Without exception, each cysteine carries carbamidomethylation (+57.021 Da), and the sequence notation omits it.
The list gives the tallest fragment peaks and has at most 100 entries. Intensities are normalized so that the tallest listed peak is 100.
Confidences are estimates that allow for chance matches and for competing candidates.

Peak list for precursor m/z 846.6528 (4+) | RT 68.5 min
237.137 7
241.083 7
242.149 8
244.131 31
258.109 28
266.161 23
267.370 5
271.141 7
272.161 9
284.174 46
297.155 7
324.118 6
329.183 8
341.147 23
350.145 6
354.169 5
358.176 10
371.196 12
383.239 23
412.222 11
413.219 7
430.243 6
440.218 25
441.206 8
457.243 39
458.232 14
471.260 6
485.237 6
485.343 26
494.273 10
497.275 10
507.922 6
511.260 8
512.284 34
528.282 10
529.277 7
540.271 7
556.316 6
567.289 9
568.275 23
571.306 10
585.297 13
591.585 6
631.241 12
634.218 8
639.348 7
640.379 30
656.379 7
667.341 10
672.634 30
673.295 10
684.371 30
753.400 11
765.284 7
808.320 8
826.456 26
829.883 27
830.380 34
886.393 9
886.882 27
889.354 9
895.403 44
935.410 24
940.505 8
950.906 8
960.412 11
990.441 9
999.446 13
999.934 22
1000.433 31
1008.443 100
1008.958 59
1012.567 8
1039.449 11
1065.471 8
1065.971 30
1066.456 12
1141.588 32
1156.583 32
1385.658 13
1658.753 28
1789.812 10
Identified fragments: 284.174: y2 | 383.239: y3 | 512.284: y4 | 640.379: y5 | 826.456: y6 | 940.505: y7 | 1156.583: y9 | 1385.658: y11 | 1658.753: y14 | 829.883: y14++ | 1789.812: y15 | 895.403: y15++ | 1008.443: y17++ | 672.634: y17+++ | 1065.471: y18++ | 244.131: b3 | 358.176: b4 | 457.243: b5 | 528.282: b6 | 585.297: b7 | 684.371: b8 | 1012.567: b11 | 1141.588: b12 | 266.161: y2-H2O | 494.273: y4-H2O | 886.393: y15-H2O++ | 886.882: y15-NH3++ | 950.906: y16-H2O++ | 999.446: y17-H2O++ | 999.934: y17-NH3++ | 341.147: b4-NH3 | 440.218: b5-NH3 | 511.260: b6-NH3 | 567.289: b7-H2O | 568.275: b7-NH3 | 667.341: b8-NH3 | 753.400: b9-H2O | 656.379: a8 | 237.137: int. VH | 242.149: int. LQ | 258.109: int. QE | 271.141: int. GVN | 329.183: int. SLQ | 371.196: int. LQE | 485.237: int. QELN | 631.241: int. PEMGTD | 830.380: y14++ iso1 | 1000.433: y17-NH3++ iso1
Plausible peptides: {"SGVNVAGVSLQELNPEMGTDNDSENWKEVHK": "99%"}
Modifications: none; Chemical formula: C142H223N41O53S; Theoretical neutral mass: 3382.5736 Da; Mass error: +2.5 ppm; Intensity explained: 73%; Bond coverage: 20 of 30; Species: Homo sapiens; Order taken from the database: S1-V3, S9-Q11, P15-E16, G18-D20, N21-D22, S23-E24, H30-K31

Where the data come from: organism=Homo sapiens. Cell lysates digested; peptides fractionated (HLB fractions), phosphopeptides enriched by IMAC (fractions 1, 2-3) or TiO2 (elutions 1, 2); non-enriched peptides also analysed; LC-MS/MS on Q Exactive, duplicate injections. Experimental condition: material: cultured colon cancer cells; method: Q Exactive LC-MS/MS. Ions fragmented via HCD.